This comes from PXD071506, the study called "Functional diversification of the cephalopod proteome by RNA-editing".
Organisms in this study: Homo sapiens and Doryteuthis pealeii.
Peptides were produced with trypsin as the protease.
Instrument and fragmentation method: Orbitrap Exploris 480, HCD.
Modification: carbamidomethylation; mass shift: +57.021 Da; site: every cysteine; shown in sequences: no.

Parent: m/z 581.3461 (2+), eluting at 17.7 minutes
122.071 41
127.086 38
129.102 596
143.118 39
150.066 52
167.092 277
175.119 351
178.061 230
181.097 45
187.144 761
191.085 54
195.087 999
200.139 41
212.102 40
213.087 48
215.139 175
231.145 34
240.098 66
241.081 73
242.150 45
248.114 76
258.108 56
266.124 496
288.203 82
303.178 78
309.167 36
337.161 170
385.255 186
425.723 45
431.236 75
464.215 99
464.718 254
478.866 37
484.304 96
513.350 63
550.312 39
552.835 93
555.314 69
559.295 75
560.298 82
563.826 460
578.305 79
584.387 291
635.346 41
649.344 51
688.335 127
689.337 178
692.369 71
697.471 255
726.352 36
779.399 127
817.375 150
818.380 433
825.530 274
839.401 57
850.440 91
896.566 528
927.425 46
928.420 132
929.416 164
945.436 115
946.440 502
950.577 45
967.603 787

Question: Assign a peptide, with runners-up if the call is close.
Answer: GHAAQIAKPIR (secure, 99%)

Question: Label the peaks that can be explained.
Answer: 167.092 -> a2, 175.119 -> y1, 195.087 -> b2, 200.139 -> AK internal, 242.150 -> QI internal, 248.114 -> b3-H2O, 266.124 -> b3, 288.203 -> y2, 309.167 -> a4, 337.161 -> b4, 385.255 -> y3, 484.304 -> y9²⁺, 513.350 -> y4, 550.312 -> a6, 552.835 -> y10²⁺, 560.298 -> b6-H2O, 578.305 -> b6, 584.387 -> y5, 649.344 -> b7, 697.471 -> y6, 825.530 -> y7, 896.566 -> y8, 950.577 -> y9-NH3, 967.603 -> y9

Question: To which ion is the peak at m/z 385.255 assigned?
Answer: What appears at m/z 385.255 is y3, namely the last 3 residues (PIR), charge 1+.